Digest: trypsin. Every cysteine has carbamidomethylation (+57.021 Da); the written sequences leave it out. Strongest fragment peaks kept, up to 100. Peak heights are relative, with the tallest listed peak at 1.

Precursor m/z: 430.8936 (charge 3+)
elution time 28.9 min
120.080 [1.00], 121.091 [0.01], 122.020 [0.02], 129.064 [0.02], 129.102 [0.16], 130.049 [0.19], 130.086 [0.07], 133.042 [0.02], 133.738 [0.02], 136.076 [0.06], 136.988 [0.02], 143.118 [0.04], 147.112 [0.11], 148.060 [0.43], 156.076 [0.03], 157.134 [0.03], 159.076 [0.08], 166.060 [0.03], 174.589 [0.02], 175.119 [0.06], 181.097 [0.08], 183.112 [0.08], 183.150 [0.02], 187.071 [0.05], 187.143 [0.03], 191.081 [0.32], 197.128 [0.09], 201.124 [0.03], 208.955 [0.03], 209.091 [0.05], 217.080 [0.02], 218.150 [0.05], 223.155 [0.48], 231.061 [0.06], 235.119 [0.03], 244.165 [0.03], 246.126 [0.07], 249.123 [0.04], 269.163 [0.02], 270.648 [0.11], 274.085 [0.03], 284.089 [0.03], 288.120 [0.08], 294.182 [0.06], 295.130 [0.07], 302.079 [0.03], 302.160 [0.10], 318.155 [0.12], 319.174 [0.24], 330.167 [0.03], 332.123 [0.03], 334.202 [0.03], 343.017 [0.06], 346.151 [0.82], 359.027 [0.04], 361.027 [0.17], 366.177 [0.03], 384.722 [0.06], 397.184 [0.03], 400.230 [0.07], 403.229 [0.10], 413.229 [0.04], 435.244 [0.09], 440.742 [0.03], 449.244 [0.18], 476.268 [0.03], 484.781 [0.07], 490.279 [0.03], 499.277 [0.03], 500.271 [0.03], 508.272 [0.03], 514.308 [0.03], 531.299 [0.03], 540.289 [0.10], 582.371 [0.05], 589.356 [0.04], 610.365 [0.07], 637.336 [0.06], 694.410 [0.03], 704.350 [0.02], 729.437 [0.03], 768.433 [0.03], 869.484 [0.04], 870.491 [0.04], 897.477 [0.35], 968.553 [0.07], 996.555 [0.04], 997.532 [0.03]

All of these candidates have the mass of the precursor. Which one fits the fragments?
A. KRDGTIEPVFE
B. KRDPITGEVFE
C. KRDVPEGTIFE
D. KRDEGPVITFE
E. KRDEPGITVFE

Candidate B: KRDPITGEVFE.

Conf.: 0.99
Assigned peaks: {"120.080": "immonium F", "130.049": "y1-H2O", "148.060": "y1", "288.120": "TGE internal", "295.130": "y2", "384.722": "b7++", "400.230": "b3", "449.244": "b8++", "582.371": "a5", "610.365": "b5", "768.433": "b7", "869.484": "a8", "870.491": "a8 iso1", "897.477": "b8", "968.553": "a9", "996.555": "b9"}